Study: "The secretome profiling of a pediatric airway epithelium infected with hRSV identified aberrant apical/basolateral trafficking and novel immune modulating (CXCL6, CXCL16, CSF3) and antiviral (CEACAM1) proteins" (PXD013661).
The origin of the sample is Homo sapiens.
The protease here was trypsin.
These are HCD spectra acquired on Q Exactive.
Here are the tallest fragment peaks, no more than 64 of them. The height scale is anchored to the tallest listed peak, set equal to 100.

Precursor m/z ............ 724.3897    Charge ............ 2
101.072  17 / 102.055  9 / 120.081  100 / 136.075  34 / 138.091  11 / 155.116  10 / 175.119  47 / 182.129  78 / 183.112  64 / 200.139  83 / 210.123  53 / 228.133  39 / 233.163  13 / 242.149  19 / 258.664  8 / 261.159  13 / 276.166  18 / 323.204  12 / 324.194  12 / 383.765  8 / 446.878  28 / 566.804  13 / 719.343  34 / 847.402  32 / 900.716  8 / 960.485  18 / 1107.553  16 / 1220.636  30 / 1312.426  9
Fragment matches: y1 175.12 | y2 276.17 | y5 719.34 | y6 847.40 | y7 960.49 | y8 1107.55 | y9 1220.64 | b2 228.13 | b2-H2O 210.12 | b3-H2O 323.20 | b3-NH3 324.19 | a1 101.07 | a2 200.14 | internal-LF-CO 233.16 | internal-LQ 242.15 | internal-LF 261.16 | E immonium 102.06 | F immonium 120.08
Call: QVLFLQWQETR
Match confidence: confident, 99%
Competing matches: none found
Modifications: none
Calculated monoisotopic mass: 1446.7619 Da
Intensity explained: 68%
Bonds covered: 7 of 10
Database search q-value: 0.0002
Source protein: N-acetyllactosaminide beta-1,3-N-acetylglucosaminyltransferase 3 (B3GNT3, Q9Y2A9)
Species: Homo sapiens
Measured neutral mass: 1446.765 Da
Residues the ladder does not order: Q1-V2, W7-E9